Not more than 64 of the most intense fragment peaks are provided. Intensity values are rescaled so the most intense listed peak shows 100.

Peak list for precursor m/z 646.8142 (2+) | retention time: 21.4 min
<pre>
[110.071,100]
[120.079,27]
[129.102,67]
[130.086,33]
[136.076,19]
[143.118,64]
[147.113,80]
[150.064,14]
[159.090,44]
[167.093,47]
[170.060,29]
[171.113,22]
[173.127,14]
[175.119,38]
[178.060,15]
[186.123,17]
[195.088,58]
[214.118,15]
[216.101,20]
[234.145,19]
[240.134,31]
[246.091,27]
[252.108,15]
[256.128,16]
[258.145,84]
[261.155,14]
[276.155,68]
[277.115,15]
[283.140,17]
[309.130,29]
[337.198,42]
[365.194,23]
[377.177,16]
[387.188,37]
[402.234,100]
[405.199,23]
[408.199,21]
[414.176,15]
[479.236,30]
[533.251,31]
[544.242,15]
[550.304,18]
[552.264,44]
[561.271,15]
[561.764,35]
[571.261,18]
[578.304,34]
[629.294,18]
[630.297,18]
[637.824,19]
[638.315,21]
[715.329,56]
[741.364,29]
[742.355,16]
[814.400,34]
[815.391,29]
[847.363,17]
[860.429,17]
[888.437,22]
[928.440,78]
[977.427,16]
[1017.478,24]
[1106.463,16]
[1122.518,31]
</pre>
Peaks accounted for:
y1+ +K 147.113
y2+ +E 276.155
y3+ +E 405.199
y4+ +F 552.264
y5+ +Y 715.329
y6+ +V 814.400
y7+ +N 928.440
y8++ +H 533.251
y9+ +G 1122.518
y9++ 561.764
b2+ +GI 171.113
b4+ +GH 365.194
b5+ +N 479.236
b6+ +V 578.304
b7+ +Y 741.364
b8+ +F 888.437
b9+ +E 1017.478
y1-H2O+ 129.102
y1-NH3+ 130.086
y2-H2O+ 258.145
y3-H2O+ 387.188
b6-NH3+ 561.271
a2+ 143.118
a4+ 337.198
GH-CO internal 167.093
NV-CO internal 186.123
GH internal 195.088
NV internal 214.118
HN internal 252.108
GHN internal 309.130
GHNV internal 408.199
imm H 110.071
imm F 120.079
imm Y 136.076
Likeliest peptide: GIGHNVYFEEK
Estimated probability: 99%
Alternatives: none close
Modified residues: none
Calculated monoisotopic mass: 1291.6197 Da
Bonds covered: 9 of 10
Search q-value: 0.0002
Taxon: Bos taurus
Neutral mass: 1291.614 Da
Stretches of unproven order: G1-I2

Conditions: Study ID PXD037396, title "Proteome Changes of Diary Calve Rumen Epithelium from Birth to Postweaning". The sample was taken from Bos taurus. Recorded for this sample: strain: Holstein; material: rumen epithelium. Protease for the digest: trypsin. Instrument: Q Exactive HF, HCD.